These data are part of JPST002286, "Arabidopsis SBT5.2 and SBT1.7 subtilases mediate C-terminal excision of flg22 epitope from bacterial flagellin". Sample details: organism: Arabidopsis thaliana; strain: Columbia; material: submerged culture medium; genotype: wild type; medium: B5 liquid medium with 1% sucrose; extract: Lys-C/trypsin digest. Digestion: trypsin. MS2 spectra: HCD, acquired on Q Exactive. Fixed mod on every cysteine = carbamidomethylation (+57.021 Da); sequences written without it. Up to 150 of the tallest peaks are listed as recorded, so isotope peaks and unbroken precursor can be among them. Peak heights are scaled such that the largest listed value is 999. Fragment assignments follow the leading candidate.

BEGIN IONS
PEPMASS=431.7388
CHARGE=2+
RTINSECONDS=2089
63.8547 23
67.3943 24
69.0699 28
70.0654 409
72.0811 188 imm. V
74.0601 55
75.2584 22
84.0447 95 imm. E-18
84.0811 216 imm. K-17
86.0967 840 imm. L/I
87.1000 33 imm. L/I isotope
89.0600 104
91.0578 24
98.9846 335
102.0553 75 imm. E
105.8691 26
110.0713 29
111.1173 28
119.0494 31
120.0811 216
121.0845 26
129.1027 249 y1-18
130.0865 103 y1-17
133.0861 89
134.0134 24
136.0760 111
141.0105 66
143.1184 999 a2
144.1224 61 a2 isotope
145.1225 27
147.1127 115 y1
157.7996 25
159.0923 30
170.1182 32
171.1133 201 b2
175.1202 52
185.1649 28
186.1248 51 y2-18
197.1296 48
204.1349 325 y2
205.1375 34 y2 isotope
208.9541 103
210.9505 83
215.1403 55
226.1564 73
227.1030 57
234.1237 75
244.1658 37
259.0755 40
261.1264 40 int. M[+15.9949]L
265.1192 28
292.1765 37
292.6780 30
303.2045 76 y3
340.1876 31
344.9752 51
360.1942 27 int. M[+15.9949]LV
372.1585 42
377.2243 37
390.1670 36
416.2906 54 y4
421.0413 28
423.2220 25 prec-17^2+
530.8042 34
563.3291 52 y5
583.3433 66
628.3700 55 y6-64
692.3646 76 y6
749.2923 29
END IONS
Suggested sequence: GLEM[+15.9949]LVGK
Match probability: 0.99
PTMs: oxidation on M4 | Molecular formula: C37H67N9O12S | Theoretical neutral mass: 861.4630 Da | Cleavages seen: 6 of 7 | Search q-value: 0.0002